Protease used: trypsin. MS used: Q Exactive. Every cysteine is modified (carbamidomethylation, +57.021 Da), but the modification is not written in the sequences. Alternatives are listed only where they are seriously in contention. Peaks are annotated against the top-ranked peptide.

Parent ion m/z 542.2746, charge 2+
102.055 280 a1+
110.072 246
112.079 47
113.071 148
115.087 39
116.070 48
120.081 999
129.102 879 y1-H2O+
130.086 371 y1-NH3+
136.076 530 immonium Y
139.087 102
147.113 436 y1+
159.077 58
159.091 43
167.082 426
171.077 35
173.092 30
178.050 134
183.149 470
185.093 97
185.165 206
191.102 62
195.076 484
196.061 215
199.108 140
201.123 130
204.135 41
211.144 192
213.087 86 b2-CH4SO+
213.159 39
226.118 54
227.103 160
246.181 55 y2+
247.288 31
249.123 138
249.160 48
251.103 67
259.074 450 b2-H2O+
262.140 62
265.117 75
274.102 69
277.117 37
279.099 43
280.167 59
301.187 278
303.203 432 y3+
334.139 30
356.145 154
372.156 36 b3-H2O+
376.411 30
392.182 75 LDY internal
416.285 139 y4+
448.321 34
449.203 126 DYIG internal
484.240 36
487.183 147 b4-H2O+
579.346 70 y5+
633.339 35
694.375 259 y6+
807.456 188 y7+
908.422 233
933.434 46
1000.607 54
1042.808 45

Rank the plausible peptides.
1. EM(ox)LDYIGVK	0.99

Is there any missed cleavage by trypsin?
The peptide contains none.